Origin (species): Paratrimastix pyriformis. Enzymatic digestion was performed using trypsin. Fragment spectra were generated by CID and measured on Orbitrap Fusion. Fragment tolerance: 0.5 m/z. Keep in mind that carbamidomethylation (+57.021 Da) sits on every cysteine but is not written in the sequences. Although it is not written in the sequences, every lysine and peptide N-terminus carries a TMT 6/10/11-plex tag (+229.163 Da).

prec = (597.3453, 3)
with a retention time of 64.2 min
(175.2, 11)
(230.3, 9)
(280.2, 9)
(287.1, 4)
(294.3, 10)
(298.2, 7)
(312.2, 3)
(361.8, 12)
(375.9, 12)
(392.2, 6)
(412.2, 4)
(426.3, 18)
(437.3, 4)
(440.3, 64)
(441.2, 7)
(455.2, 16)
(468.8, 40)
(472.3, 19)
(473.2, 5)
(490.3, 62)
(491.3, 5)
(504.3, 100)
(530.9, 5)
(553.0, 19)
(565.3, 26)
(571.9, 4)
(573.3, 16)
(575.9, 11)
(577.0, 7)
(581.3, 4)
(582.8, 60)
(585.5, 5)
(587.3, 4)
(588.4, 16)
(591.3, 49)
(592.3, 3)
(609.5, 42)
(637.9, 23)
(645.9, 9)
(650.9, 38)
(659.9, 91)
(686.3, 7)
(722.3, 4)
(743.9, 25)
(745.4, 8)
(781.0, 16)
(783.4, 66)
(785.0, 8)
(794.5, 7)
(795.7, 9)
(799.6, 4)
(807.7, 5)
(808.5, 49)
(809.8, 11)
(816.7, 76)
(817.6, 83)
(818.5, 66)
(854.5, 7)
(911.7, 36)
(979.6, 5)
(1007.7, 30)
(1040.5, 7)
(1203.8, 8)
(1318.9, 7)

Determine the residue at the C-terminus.
Arginine, symbol R.

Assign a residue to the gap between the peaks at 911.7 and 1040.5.
Gap of 128.8 observed, consistent with residue mass 129.0 for glutamate (E).

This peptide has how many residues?
The peptide has 12 residues.

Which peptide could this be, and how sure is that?
KYEGAPLTPAER 99%

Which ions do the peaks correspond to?
m/z 175.2: y1
m/z 294.3: b1++
m/z 375.9: b2++
m/z 392.2: y7++
m/z 440.3: b3++
m/z 455.2: y4-NH3
m/z 468.8: b4++
m/z 472.3: y4
m/z 473.2: y4 isotope
m/z 504.3: b5++
m/z 553.0: b6++
m/z 573.3: y5
m/z 587.3: b1
m/z 591.3: parent-H2O+++
m/z 609.5: b7++
m/z 650.9: b8-H2O++
m/z 659.9: b8++
m/z 686.3: y6
m/z 743.9: b10++
m/z 783.4: y7
m/z 799.6: b11-H2O++
m/z 808.5: b11++
m/z 854.5: y8
m/z 911.7: y9
m/z 979.6: a5
m/z 1007.7: b5
m/z 1040.5: y10
m/z 1203.8: y11
m/z 1318.9: b8

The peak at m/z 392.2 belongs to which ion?
The peak at m/z 392.2 is the ion y7++, which here means the last 7 residues (PLTPAER), charge 2+.

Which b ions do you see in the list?
b1, b2, b3, b4, b5, b6, b7, b8, b10 and b11.

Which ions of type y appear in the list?
y1, y4, y5, y6, y7, y8, y9, y10 and y11.

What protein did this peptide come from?
Nitroreductase family protein (PAPYR_36, A0ABQ8UZ55), residues 96 to 107.